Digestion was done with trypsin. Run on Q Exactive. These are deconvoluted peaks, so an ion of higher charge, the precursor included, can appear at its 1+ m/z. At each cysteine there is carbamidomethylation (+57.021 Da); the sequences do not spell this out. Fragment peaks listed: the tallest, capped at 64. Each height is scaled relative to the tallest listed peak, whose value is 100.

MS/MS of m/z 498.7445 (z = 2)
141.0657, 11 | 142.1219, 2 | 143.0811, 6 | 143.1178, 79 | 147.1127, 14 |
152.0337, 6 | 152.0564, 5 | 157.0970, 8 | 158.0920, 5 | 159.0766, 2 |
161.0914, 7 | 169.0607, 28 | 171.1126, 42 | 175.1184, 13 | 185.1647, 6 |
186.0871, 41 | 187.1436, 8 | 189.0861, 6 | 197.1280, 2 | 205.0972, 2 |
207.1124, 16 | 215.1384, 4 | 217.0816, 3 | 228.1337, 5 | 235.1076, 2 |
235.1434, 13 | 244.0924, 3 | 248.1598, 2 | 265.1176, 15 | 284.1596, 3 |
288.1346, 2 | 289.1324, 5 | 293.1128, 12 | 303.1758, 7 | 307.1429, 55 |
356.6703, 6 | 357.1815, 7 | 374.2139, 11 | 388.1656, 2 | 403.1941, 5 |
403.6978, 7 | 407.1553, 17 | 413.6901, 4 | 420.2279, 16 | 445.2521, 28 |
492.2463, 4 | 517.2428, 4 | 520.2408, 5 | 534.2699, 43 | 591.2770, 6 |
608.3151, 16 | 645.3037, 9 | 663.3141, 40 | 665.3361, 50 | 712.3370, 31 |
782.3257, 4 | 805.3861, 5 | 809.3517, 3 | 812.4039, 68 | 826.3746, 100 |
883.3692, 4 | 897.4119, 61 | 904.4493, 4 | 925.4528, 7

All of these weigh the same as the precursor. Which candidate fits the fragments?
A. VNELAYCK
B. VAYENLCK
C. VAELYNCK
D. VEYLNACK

B
Totals of matched b and y ions: 3 for A, 9 for B, 6 for C and 3 for D.

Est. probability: 0.99
Peak annotations: 147.1127 = y1; 307.1429 = y2; 420.2279 = y3; 534.2699 = y4; 663.3141 = y5; 826.3746 = y6; 413.6901 = y6^2; 897.4119 = y7; 171.1126 = b2; 289.1324 = y2-18; 517.2428 = y4-17; 645.3037 = y5-18; 809.3517 = y6-17; 143.1178 = a2; 207.1124 = internal AY-28; 228.1337 = internal NL; 235.1076 = internal AY; 244.0924 = internal EN; 265.1176 = internal YE-28; 293.1128 = internal YE; 388.1656 = internal NLC; 407.1553 = internal YEN; 520.2408 = internal YENL